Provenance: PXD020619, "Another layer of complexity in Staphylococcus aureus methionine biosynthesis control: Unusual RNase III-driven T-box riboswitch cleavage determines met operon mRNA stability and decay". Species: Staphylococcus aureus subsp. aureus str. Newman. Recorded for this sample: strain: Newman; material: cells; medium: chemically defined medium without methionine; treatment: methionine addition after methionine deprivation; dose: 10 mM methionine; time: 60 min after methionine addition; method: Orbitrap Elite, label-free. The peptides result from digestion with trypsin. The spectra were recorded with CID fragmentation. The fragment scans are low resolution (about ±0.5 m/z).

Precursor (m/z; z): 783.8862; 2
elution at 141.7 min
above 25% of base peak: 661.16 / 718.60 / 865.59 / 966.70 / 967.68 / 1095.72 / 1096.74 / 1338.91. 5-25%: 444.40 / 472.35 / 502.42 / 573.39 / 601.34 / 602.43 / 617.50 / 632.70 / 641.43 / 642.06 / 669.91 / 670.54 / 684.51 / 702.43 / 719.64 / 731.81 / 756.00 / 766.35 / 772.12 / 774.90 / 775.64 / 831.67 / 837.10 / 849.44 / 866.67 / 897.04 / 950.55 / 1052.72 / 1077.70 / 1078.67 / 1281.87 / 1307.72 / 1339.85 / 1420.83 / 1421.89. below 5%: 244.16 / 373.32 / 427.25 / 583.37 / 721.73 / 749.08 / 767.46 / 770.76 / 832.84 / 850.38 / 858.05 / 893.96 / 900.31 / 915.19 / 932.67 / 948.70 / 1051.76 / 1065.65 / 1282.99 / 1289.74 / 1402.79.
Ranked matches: {"DIGWETFTDEIIK": "very strong"}
Chemical formula: C72H107N15O24
Calculated mass: 1565.7613 Da
Precursor error: -2.2 ppm
Bond coverage: 11 of 12
Protein match: Uracil-DNA glycosylase (ung, A6QEN4)
Neutral mass: 1565.758 Da
Explained peaks:
  373.32 y3+
  502.42 y4+
  617.50 y5+
  718.60 y6+
  865.59 y7+
  966.70 y8+
  1095.72 y9+
  1281.87 y10+
  641.43 y10++
  1338.91 y11+
  669.91 y11++
  472.35 b4+
  601.34 b5+
  702.43 b6+
  849.44 b7+
  950.55 b8+
  1065.65 b9+
  1307.72 b11+
  1420.83 b12+
  948.70 y8-H2O+
  1077.70 y9-H2O+
  661.16 y11-H2O++
  583.37 b5-H2O+
  684.51 b6-H2O+
  932.67 b8-H2O+
  1289.74 b11-H2O+
  1402.79 b12-H2O+
  444.40 a4+
  573.39 a5+
  774.90 p-H2O++
  602.43 b5+ iso1
  719.64 y6+ iso1
  850.38 b7+ iso1
  866.67 y7+ iso1
  967.68 y8+ iso1
  1096.74 y9+ iso1
  1282.99 y10+ iso1
  1339.85 y11+ iso1
  1421.89 b12+ iso1